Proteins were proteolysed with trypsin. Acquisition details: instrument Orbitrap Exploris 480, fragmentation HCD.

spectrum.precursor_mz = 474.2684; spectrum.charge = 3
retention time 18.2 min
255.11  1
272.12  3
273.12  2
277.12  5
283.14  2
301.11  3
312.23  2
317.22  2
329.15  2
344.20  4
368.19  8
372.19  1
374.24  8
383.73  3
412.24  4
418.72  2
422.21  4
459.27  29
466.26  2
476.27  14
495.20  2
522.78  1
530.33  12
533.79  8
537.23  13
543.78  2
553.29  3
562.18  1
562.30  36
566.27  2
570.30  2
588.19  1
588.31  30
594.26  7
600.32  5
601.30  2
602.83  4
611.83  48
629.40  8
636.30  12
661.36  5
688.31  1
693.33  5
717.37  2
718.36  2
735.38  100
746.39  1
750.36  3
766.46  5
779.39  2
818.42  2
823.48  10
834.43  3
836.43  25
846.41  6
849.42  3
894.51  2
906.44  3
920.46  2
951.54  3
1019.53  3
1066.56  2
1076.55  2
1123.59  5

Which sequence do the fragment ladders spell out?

Neutral mass 1419.783 Da (precursor m/z 474.2684, 3+).

The y series goes from the C-terminus, and its starting value is water plus a proton (19.018):
y ion 317.22: +298.20 = a gap that this step does not resolve
y ion 374.24: +57.02 = G
y ion 530.33: +156.09 = possibly R, or G + V (order not shown)
y ion 629.40: +99.07 = V
y ion 766.46: +137.06 = H
y ion 823.48: +57.02 = G
y ion 894.51: +71.03 = A
y ion 951.54: +57.03 = G
y ion 1066.56: +115.02 = D
y ion 1123.59: +57.03 = G
From the last y ion to the whole peptide (MH+): 297.20 = a gap that this step does not resolve

These singly charged ions give only part of the sequence: <297.20>GDGAGHV<156.09>G<298.20>.

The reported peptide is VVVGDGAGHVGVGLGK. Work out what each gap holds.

VVV weighs 297.205, for the gap of 297.20.
GV weighs 156.090, for the gap of 156.09.
LGK weighs 298.200, for the gap of 298.20.
Its calculated mass is 1419.783 Da, and the precursor gives 1419.783.

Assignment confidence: 99%
Explained peaks: 317.22 [y3]; 374.24 [y4]; 530.33 [y6]; 629.40 [y7]; 766.46 [y8]; 383.73 [y8^2]; 823.48 [y9]; 412.24 [y9^2]; 894.51 [y10]; 951.54 [y11]; 476.27 [y11^2]; 1066.56 [y12]; 533.79 [y12^2]; 1123.59 [y13]; 562.30 [y13^2]; 611.83 [y14^2]; 661.36 [y15^2]; 553.29 [y13-H2O^2]; 602.83 [y14-H2O^2]; 543.78 [b13-H2O^2]; 600.32 [b14-H2O^2]; 272.12 [int(VGD)]; 301.11 [int(GDGA)]; 329.15 [int(VGDG)]